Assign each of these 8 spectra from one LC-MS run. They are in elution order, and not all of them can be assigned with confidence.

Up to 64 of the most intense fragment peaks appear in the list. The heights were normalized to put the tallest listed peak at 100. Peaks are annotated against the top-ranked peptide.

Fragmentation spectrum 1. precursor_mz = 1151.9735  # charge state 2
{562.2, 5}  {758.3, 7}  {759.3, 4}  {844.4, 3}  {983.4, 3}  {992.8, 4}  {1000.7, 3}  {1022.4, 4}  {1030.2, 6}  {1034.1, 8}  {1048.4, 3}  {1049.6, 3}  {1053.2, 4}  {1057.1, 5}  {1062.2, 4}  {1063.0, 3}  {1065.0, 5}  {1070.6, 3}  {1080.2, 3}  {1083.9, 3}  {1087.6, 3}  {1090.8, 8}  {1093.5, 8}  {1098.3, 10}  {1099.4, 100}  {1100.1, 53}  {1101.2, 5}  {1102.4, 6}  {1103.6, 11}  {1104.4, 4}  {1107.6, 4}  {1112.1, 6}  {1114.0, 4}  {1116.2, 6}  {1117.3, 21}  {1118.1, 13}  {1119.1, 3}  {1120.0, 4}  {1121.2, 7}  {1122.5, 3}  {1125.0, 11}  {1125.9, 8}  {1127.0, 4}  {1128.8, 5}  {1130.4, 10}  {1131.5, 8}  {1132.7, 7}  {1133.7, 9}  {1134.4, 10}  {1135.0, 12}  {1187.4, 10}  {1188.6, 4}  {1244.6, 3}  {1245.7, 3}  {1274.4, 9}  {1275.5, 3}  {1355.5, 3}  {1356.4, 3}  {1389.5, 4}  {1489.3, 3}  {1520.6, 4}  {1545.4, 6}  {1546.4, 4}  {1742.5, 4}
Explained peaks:
562.2 y5+
758.3 y7+
1130.4 y10+
1187.4 y11+
1274.4 y12+
1389.5 y13+
1520.6 y14+
1116.2 b9+
1545.4 b13+
1098.3 b9-H2O+
759.3 y7+ isotope
1131.5 y10+ isotope
1188.6 y11+ isotope
1275.5 y12+ isotope
1546.4 b13+ isotope
Peptide: [Carbamidomethyl]-AMTDC[Carbamidomethyl]FMDSGPC[Carbamidomethyl]DPVSQSLK 0.40

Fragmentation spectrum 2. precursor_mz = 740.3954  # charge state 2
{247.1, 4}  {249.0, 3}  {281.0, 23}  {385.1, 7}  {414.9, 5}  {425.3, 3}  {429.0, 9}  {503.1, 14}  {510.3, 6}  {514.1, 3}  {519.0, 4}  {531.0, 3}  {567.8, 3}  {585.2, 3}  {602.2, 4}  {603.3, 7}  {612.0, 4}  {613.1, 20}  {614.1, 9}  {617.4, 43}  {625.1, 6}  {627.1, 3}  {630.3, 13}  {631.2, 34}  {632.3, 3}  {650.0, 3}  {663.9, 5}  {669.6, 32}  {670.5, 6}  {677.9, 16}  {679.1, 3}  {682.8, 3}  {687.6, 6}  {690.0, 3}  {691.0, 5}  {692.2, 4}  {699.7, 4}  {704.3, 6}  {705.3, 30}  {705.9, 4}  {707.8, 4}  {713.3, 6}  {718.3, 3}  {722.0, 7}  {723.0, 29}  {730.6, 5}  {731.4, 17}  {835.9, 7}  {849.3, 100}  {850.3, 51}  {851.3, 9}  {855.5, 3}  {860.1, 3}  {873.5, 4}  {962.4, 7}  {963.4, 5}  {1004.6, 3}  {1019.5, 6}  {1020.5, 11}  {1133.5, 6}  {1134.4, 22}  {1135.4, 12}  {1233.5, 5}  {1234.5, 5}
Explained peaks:
849.3 y7+
962.4 y8+
1019.5 y9+
1134.4 y10+
567.8 y10++
1233.5 y11+
617.4 y11++
247.1 b2+
631.2 b6+
613.1 b6-H2O+
603.3 a6+
731.4 prec-H2O++
614.1 b6-H2O+ isotope
632.3 b6+ isotope
850.3 y7+ isotope
963.4 y8+ isotope
1135.4 y10+ isotope
1234.5 y11+ isotope
Peptide: VFVN[Deamidated]GIPLETSFR 0.95
PTMs: deamidation on N4; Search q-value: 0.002

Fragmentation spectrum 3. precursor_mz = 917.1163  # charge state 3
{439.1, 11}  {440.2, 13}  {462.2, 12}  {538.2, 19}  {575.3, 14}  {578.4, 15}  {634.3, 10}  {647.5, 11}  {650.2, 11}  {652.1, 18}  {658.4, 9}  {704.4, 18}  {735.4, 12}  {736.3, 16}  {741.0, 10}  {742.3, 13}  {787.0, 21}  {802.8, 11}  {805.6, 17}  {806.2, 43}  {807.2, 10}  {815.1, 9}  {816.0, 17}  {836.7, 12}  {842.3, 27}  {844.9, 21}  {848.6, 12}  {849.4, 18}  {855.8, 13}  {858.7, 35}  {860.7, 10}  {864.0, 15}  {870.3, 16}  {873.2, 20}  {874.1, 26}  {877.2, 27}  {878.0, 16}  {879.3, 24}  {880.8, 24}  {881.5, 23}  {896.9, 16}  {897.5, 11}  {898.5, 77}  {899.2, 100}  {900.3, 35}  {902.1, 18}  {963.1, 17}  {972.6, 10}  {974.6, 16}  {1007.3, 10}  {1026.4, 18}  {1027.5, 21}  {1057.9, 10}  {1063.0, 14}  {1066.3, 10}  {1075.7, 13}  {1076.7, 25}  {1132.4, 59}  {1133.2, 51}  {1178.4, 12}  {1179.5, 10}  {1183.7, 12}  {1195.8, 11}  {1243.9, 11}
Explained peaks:
462.2 y4+
575.3 y5+
806.2 y7+
877.2 y8+
1178.4 y11+
899.2 b8+
842.3 b14++
1007.3 b18++
807.2 y7+ isotope
878.0 y8+ isotope
900.3 b8+ isotope
1179.5 y11+ isotope
Peptide: WLC[Carbamidomethyl]GGVIIHEEYILTSAAC[Carbamidomethyl]IEDAK picked at isotope +1 0.55

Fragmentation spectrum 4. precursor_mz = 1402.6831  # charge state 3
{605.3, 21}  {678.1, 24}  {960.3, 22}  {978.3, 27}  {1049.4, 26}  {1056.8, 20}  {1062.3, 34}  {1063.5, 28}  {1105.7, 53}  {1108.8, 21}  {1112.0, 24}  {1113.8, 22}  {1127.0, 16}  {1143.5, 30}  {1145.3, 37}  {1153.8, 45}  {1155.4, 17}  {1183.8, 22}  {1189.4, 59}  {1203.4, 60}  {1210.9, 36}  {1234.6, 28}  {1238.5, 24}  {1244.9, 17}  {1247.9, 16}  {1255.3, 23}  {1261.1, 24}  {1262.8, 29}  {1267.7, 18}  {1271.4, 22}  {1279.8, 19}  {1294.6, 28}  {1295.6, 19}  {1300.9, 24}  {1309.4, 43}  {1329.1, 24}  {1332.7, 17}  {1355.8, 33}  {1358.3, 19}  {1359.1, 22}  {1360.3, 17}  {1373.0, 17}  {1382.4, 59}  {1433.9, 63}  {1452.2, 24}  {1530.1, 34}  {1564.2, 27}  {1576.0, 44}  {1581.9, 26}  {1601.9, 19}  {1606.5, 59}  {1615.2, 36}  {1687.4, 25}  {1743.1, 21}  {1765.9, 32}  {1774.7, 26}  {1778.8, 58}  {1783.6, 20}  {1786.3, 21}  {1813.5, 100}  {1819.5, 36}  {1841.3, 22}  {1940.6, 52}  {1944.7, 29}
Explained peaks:
1113.8 y10+
1153.8 y20++
1189.4 y21++
1062.3 b9+
1112.0 b20++
1382.4 b24++
Peptide: TKPSQEIYDPSYFGTNAILPFEYTTLDSNAYPYVTAK picked at isotope +1 0.60

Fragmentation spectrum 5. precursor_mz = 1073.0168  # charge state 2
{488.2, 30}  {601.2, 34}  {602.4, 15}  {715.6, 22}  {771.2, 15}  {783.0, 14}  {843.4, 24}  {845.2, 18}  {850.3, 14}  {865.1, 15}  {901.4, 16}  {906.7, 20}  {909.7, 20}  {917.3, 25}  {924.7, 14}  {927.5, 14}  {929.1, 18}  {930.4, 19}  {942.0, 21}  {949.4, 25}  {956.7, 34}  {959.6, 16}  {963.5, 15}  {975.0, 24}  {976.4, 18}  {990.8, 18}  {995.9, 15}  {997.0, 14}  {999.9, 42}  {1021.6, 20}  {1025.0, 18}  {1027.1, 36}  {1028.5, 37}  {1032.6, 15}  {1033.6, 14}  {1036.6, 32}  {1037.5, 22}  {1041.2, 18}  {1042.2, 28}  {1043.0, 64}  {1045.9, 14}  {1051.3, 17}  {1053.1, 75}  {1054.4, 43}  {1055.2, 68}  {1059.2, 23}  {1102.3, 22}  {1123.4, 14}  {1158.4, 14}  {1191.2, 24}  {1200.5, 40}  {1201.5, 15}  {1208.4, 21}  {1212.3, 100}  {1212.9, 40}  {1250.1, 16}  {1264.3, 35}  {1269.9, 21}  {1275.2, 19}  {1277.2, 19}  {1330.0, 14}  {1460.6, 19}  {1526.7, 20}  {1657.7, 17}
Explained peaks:
488.2 y4+
601.2 y5+
843.4 y7+
1200.5 y10+
1460.6 y12+
990.8 y17++
1042.2 b9-NH3+
602.4 y5+ isotope
1201.5 y10+ isotope
Peptide: YYGGNEFIDEIEILAQNR picked at isotope +1 0.98
PTMs: none; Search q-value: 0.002

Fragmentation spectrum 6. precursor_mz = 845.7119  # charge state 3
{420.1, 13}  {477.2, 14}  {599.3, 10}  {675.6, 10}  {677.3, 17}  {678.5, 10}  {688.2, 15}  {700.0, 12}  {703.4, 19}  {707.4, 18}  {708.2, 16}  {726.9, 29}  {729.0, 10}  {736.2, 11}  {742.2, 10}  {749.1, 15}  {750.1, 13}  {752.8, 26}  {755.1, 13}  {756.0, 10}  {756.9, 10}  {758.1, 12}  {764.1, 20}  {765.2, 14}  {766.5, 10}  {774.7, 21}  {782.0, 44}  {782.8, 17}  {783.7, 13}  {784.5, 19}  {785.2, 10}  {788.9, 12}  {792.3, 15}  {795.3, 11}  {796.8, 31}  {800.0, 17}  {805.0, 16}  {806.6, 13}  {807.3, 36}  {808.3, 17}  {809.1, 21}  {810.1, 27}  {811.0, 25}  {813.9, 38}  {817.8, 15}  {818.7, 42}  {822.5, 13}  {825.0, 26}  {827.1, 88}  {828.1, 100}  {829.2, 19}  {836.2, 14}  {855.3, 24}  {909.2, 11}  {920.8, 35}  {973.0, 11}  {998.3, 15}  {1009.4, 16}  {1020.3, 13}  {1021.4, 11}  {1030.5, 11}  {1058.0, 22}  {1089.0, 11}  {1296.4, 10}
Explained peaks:
420.1 y3+
477.2 y4+
677.3 y6+
707.4 b12++
764.1 b13++
973.0 b17++
1058.0 b19++
827.1 y15-H2O++
836.2 y15++ or a7+
Peptide: C[Carbamidomethyl]C[Carbamidomethyl]DGEEITADYVIVTMSLGC[Carbamidomethyl]LK picked at isotope +1 0.90
PTMs: carbamidomethylation on C1, carbamidomethylation on C2 and carbamidomethylation on C20; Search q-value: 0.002

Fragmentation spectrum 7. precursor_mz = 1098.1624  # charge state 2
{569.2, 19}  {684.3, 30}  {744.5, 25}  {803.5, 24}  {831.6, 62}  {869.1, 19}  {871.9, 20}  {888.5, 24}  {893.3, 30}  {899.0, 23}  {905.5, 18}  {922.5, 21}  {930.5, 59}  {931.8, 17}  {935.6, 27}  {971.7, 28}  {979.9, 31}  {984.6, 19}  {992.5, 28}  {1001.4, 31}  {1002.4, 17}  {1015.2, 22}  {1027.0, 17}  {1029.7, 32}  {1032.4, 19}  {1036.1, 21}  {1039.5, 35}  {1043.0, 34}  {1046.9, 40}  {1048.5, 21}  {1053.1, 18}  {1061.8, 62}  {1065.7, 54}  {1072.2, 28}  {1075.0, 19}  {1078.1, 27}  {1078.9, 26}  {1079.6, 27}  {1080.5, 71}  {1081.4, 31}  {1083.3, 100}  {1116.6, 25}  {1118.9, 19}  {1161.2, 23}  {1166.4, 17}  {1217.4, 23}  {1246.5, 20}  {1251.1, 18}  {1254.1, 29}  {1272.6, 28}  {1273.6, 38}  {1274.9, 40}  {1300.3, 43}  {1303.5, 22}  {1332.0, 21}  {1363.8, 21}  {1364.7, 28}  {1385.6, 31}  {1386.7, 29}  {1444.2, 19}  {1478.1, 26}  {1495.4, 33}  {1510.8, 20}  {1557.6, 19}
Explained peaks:
684.3 y6+
831.6 y7+
930.5 y8+
1029.7 y9+
1116.6 y10+
1272.6 y12+
1385.6 y13+
899.0 y18++
984.6 y20++
922.5 b10+
1363.8 b15+
1510.8 b16+
905.5 b10-NH3+
1386.7 y13+ isotope
Peptide: IINGGIAGIIGVSVVFPLDLVK picked at isotope +1 0.90
PTMs: none; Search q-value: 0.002

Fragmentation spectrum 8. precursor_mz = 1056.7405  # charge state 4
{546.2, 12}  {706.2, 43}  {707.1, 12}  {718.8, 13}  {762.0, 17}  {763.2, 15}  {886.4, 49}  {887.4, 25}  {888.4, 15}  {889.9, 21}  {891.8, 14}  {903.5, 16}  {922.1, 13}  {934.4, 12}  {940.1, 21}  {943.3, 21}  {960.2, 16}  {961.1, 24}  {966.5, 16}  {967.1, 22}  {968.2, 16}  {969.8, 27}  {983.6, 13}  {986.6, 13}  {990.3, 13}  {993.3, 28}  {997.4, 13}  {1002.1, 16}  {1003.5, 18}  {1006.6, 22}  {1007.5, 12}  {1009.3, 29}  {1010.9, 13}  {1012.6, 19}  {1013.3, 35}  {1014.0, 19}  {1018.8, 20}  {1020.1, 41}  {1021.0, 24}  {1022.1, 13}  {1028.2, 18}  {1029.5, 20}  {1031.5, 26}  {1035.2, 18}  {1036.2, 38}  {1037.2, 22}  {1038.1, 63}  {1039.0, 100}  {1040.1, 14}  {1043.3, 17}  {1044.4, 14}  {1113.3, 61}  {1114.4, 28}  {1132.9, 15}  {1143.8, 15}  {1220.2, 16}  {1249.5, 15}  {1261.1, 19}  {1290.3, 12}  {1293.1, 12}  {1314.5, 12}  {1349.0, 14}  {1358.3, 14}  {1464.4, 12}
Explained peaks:
546.2 y5+
886.4 y9+
1043.3 y20++
1249.5 y24++
1314.5 y25++
1358.3 y26++
967.1 b8+
1013.3 b19++
1143.8 b21++
887.4 y9+ isotope
968.2 b8+ isotope
Peptide: EGQN[Deamidated]YNPYFPGGAISMAQVLFDEAAEYTDGTPATASQLAK 0.30; else EGQNYN[Deamidated]PYFPGGAISMAQVLFDEAAEYTDGTPATASQLAK 0.30; else EGQNYNPYFPGGAISMAQVLFDEAAEYTDGTPATASQLAK picked at isotope +1 0.10; else EGQNYNPYFPGGAISMAQ[Deamidated]VLFDEAAEYTDGTPATASQLAK 0.10
Deamidation and a 13C precursor both add about 1 Da.

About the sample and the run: The biological source of the sample is Pieris rapae rapae. Sperm from ejaculatory duct separated by panning in PBS with protease inhibitor, pelleted; tryptic peptides on 50 cm PepMap C18, 240 min gradient, Orbitrap Fusion Lumos DDA positive mode, CID MS2; label-free quantification in Proteome Discoverer 2.4. Conditions of this sample: health: wild-caught adult male. The digest was prepared with trypsin. The peptide ions were fragmented by CID; the mass spectrometer was Orbitrap Fusion Lumos. Fragment m/z values are accurate only to about 0.5.